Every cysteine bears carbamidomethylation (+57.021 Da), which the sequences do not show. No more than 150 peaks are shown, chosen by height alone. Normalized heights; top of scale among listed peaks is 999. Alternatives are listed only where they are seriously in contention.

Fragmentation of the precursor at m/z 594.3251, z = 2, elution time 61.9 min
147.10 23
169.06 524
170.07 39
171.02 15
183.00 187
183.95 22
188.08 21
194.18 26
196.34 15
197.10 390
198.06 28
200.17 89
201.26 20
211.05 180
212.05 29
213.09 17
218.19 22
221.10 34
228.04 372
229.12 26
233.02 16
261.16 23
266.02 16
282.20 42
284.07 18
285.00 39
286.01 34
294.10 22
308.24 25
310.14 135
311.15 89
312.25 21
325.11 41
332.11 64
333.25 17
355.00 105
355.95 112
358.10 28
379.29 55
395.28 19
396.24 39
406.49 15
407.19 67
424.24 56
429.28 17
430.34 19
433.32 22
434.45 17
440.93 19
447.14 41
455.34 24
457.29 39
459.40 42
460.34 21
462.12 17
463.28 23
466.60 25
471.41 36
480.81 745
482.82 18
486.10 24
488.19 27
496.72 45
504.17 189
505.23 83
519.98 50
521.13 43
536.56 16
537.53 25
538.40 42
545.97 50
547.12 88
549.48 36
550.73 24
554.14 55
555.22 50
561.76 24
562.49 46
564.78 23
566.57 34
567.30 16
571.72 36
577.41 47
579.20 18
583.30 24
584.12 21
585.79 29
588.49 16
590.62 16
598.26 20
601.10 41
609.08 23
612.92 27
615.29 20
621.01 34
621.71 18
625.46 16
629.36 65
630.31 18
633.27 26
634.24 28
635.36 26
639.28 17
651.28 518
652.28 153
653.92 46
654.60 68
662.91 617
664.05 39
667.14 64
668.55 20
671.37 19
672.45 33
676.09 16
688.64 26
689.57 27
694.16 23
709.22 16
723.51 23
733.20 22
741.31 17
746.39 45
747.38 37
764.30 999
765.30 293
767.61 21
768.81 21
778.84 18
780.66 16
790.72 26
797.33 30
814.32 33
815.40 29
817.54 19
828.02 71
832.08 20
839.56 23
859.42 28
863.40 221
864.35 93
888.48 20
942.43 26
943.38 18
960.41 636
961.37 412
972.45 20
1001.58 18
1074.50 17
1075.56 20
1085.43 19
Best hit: LNPVLFGDNAK, probability 0.99
Theoretical neutral mass: 1186.6346 Da
Precursor error: +0.9 ppm
Explained intensity: 49%
Bond coverage: 8 of 10
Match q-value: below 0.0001
Precursor neutral mass: 1186.636 Da
Order taken from the database: L1-N2, N9-A10
Fragment matches:
147.10 → y1+
332.11 → y3+
447.14 → y4+
504.17 → y5+
651.28 → y6+
764.30 → y7+
863.40 → y8+
960.41 → y9+
480.81 → y9++
228.04 → b2+
325.11 → b3+
424.24 → b4+
633.27 → y6-H2O+
634.24 → y6-NH3+
211.05 → b2-NH3+
407.19 → b4-NH3+
396.24 → a4+
200.17 → a2+ or y2-H2O+
505.23 → y5+ 13C
652.28 → y6+ 13C
765.30 → y7+ 13C
864.35 → y8+ 13C
961.37 → y9+ 13C

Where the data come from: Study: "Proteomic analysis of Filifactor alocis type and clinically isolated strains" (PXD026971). The sample was sourced from Filifactor alocis. Conditions of this sample: material: cells; medium: fastidious anaerobe agar; time: 3 days; extract: tryptic digest (PreOmics iST). Digestion was done with trypsin. MS instrument: Orbitrap Fusion | fragmentation: HCD. Fragments were measured at unit resolution, so match them within 0.5 m/z.